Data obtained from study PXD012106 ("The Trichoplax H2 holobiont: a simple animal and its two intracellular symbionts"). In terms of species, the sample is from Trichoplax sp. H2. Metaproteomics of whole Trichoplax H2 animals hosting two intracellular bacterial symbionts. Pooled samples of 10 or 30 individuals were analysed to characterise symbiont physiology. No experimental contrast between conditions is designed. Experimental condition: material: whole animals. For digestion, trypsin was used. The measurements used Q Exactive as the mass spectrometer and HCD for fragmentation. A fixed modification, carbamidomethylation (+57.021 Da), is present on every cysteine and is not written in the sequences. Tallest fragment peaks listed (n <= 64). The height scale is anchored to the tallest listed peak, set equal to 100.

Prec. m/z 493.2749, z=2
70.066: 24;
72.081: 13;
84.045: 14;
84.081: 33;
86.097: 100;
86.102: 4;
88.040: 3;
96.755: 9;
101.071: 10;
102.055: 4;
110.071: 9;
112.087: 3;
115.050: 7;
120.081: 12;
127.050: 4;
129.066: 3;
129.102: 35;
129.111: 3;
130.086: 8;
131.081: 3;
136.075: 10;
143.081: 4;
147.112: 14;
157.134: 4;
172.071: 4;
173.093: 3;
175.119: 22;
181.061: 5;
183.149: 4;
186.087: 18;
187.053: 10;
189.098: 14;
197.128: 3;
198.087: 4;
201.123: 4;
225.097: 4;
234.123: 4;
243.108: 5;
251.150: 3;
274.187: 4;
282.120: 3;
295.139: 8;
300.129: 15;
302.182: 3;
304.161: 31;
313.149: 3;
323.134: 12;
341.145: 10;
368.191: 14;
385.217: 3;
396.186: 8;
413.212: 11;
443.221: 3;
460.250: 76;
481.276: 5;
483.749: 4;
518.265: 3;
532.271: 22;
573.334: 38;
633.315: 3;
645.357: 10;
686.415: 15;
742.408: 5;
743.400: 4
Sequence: GGGQIIPTSR - 0.99
Explained intensity: 50%
Backbone bonds with an ion: 6 of 9
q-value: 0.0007
Source protein: Tr-type G domain-containing protein (TRIADDRAFT_22861, B3RQS2)
Interpreted peaks: 175.119 = y1, 460.250 = y4, 573.334 = y5, 686.415 = y6, 115.050 = b2, 172.071 = b3, 300.129 = b4, 413.212 = b5, 443.221 = y4-NH3, 282.120 = b4-H2O, 396.186 = b5-NH3, 385.217 = a5, 186.087 = internal GQ, 243.108 = internal GGQ, 70.066 = Imm-P, 84.045 = Imm-Q-NH3, 86.097 = Imm-L/I, 101.071 = Imm-Q, 112.087 = Imm-R-NH3